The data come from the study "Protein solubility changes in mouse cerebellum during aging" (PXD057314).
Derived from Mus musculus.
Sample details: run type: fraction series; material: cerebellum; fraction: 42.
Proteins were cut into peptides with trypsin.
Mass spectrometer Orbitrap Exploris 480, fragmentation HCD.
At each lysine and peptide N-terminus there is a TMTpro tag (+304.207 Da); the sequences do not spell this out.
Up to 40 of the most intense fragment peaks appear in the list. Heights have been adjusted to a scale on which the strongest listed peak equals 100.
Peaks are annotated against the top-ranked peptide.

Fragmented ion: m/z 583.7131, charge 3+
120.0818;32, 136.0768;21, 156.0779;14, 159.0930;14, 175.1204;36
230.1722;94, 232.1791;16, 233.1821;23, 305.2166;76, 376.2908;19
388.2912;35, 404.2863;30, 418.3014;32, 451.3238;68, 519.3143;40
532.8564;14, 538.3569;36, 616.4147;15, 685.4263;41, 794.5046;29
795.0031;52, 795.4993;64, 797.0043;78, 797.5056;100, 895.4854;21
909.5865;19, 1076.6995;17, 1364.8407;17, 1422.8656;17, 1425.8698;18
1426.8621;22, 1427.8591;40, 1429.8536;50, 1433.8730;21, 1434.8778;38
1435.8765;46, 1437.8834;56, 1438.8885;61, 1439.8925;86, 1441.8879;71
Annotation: 451.3238 is y1+ +K, 538.3569 is y2+ +S, 685.4263 is y3+ +F, 404.2863 is b1+ +V, 519.3143 is b2+ +D, 532.8564 is b4++ +KI, 376.2908 is a1+, 120.0818 is F immonium, 305.2166 is whole tag
Sequence: VDKIFSK [0.99]
Modified residues: only the fixed ones | Precursor error: +9.0 ppm | Explained intensity: 23% | Observed mass: 1748.117 Da | Order not fixed by the main ion series: K3-I4